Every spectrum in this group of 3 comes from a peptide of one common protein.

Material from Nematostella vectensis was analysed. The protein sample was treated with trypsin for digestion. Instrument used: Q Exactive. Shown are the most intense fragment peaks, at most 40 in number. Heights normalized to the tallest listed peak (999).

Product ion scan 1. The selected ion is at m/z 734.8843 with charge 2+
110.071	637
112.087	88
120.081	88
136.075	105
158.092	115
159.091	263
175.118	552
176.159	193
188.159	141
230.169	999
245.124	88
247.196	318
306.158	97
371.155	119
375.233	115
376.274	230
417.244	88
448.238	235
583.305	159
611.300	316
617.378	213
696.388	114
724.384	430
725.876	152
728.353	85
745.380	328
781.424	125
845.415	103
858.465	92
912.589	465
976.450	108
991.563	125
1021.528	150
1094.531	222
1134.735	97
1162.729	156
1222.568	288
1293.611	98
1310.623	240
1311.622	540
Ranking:
1. [TMT6plex]-W[Dioxidation]YLPGSEISR - strong
Labelled peaks: immonium R-NH3 (112.09); immonium Y (136.08); y1-NH3 (158.09); immonium W (159.09); y1 (175.12); whole tag (230.17); y2-NH3 (245.12); int PGSE (371.16); y3 (375.23); b1 (448.24); a2 (583.31); b2 (611.30); a3 (696.39); b3 (724.38); p-H2O++ (725.88); y7-NH3 (728.35); y7 (745.38); y8 (858.47); y9 (1021.53); b7 (1094.53)

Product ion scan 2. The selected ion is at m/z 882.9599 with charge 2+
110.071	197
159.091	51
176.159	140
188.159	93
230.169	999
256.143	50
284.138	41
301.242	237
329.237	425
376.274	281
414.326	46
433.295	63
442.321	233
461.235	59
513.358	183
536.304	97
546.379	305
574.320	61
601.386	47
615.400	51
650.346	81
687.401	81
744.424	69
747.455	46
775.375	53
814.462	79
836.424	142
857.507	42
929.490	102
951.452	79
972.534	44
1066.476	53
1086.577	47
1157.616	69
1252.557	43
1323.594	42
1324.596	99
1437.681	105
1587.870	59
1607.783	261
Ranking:
1. [TMT6plex]-VIAWDDWNC[Carbamidomethyl]K[TMT6plex] - very strong
Labelled peaks: immonium W (159.09); whole tag (230.17); a1 (301.24); b1 (329.24); y1 (376.27); a2 (414.33); b2 (442.32); b3 (513.36); y2 (536.30); y3 (650.35); b5 (814.46); y4 (836.42); b6 (929.49); y5 (951.45); y6 (1066.48); y7 (1252.56); y8 (1323.59)

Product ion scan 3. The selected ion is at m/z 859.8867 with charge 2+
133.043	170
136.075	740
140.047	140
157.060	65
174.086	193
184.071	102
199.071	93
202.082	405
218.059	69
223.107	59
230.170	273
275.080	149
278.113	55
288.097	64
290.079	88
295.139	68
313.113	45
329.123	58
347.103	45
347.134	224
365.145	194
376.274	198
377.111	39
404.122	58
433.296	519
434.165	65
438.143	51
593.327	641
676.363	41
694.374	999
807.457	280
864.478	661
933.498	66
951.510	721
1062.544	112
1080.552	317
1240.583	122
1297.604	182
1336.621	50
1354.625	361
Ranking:
1. NSYGGC[Carbamidomethyl]ESGLTC[Carbamidomethyl]GK[TMT6plex] - very strong
Labelled peaks: immonium C(cam) (133.04); immonium Y (136.08); a2 (174.09); b2-H2O (184.07); b2 (202.08); int GC[Carbamidomethyl] (218.06); whole tag (230.17); int GGC[Carbamidomethyl] (275.08); int YGG (278.11); int C[Carbamidomethyl]E (290.08); int GC[Carbamidomethyl]E (347.10); b3-H2O (347.13); b3 (365.15); y1 (376.27); int C[Carbamidomethyl]ES (377.11); int GGC[Carbamidomethyl]E (404.12); y2 (433.30); int YGGC[Carbamidomethyl] (438.14); y3 (593.33); y4-H2O (676.36); y4 (694.37); y5 (807.46); y6 (864.48); y7-H2O (933.50); y7 (951.51); y8-H2O (1062.54); y8 (1080.55); y9 (1240.58); y10 (1297.60); y11-H2O (1336.62); y11 (1354.63)

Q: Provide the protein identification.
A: Uncharacterized protein (NEMVEDRAFT_v1g214960, A7SNH9).

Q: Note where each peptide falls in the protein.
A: NSYGGCESGLTCGK (597-610), VIAWDDWNCK (729-738), WYLPGSEISR (781-790).

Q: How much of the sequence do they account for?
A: 3% coverage, from 34 of 1181 residues.